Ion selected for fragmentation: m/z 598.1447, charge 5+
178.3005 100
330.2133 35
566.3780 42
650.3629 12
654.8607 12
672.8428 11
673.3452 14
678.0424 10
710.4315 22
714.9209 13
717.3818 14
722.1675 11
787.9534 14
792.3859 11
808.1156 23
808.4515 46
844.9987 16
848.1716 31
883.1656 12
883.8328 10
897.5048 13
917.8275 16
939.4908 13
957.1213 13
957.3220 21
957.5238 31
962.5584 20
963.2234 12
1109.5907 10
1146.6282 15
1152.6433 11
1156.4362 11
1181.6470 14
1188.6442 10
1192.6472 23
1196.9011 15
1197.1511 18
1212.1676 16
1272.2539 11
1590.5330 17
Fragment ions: 566.38: z5 | 710.43: z7 +SG | 787.95: c14^2 | 808.12: c22^3 | 883.17: c24^3 +KP | 808.45: c22^3 13C
First choice: SGVNSELVKRILNFLMHPKPSGKPLPK, 60%
Observed mass: 2985.687 Da

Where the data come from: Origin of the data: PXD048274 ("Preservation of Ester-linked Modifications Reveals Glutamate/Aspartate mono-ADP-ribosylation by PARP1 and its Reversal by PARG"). The sample was obtained from Homo sapiens. The sample: strain: U2OS; material: cells; genotype: HPF1 knockout; treatment: hydrogen peroxide; dose: 2 mM; time: 10 min; extract: nuclear soluble fraction, mono-ADP-ribose peptide enrichment. Protein cleavage by trypsin. Acquisition details: instrument Orbitrap Fusion Lumos, fragmentation ETD.